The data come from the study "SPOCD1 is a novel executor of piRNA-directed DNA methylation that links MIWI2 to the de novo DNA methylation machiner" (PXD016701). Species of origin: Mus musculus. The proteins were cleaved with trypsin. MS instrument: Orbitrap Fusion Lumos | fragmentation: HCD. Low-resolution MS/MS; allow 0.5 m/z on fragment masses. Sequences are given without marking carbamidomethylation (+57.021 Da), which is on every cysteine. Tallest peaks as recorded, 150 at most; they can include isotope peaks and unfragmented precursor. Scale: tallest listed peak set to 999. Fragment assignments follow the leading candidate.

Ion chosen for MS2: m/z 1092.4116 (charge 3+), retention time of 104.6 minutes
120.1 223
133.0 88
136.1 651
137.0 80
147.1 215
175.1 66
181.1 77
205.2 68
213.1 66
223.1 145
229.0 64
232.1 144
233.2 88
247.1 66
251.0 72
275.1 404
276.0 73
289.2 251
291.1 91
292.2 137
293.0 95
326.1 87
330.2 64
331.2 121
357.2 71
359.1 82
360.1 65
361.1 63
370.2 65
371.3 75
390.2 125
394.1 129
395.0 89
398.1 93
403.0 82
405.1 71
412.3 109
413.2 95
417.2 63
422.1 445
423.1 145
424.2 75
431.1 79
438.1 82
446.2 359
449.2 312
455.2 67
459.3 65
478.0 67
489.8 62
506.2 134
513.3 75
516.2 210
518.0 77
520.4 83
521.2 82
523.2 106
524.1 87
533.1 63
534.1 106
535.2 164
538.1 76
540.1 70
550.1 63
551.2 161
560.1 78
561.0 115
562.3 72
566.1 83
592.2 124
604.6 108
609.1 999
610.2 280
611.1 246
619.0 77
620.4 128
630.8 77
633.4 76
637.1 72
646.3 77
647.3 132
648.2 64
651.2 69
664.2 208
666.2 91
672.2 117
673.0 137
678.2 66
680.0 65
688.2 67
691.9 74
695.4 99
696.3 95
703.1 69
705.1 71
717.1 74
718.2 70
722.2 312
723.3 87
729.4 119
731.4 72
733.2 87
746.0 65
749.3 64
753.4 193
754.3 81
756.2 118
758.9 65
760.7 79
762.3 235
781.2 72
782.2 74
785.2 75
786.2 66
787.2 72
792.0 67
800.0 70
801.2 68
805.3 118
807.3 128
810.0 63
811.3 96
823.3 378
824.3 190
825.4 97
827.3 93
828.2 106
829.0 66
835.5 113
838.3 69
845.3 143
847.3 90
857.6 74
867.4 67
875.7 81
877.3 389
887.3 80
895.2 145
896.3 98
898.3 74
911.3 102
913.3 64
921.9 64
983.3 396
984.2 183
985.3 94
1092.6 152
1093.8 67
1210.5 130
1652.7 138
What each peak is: 609.1 (y5) | 136.1 (Imm-Y) | 422.1 (b3) | 275.1 (b2) | 983.3 (y8) | 877.3 (b7-H2O) | 823.3 (y7) | 722.2 (y6) | 449.2 (y4) | 610.2 (y5 M+1) | 289.2 (y3) | 120.1 (Imm-F) | 664.2 (b5) | 984.2 (y8 M+1) | 535.2 (b4) | 423.1 (b3 M+1) | 895.2 (b7) | 232.1 (y2) | 394.1 (a3) | 592.2 (y5-NH3) | 805.3 (y7-H2O) | 412.3 (y7^2) | 896.3 (b7 M+1) | 723.3 (y6 M+1) | 431.1 (y4-H2O) | 405.1 (b3-NH3) | 175.1 (y1)
Peptide: NCFLECAYQYDDDGYQSYCTICCGGR [99%]
Elemental formula: C135H191N37O49S5 | Explained intensity: 37% | Cleavages seen: 13 of 25 | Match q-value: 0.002 | Protein: DNA (cytosine-5)-methyltransferase 3A (Dnmt3a, O88508) | Protein positions: 515-540 | Organism: Mus musculus | Measured neutral mass: 3274.213 Da